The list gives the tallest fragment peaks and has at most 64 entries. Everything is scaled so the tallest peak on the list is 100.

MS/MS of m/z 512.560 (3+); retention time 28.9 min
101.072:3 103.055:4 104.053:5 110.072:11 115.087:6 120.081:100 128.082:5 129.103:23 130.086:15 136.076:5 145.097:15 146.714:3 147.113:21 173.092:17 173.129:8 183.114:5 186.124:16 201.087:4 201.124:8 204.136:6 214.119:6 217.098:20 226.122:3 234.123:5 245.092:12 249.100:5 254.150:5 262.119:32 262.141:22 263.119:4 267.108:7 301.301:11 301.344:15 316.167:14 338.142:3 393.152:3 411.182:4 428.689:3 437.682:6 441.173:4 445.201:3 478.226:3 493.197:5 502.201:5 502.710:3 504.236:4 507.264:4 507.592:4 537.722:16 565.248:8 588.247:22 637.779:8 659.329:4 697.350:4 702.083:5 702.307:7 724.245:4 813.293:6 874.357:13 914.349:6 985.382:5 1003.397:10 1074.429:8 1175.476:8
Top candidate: FNVTAEGDHSTDDK (confidence 99%)
PTMs: none; Formula: C63H94N18O27; Calculated monoisotopic mass: 1534.6536 Da; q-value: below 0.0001; From protein: Nuclear receptor coactivator 7 (Ncoa7, Q6DFV7); Stretches of unproven order: F1-N2, G7-D8, S10-D12
Annotated peaks: y1 (147.11); y2 (262.14); y5 (565.25); y6 (702.31); y8 (874.36); y8++ (437.68); y9 (1003.40); y9++ (502.20); y10 (1074.43); y10++ (537.72); y11 (1175.48); y11++ (588.25); b2 (262.12); b12++ (637.78); y1-H2O (129.10); y1-NH3 (130.09); y9-H2O (985.38); y9-H2O++ (493.20); b2-NH3 (245.09); a2 (234.12); int. TA-CO (145.10); int. TA (173.09); int. VT-CO (173.13); int. VT-H2O (183.11); int. NV-CO (186.12); int. AE (201.09); int. VT (201.12); int. NV (214.12); int. DHST (441.17); imm. H (110.07); imm. F (120.08)

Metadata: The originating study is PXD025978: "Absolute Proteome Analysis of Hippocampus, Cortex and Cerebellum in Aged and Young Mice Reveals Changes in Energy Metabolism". The sample under study is from Mus musculus. Sample conditions: strain: C57BL/10J; extract: SDS lysate, MED FASP LysC and trypsin digest. Digestion protease: trypsin. Fragmentation: HCD; instrument: Q Exactive HF.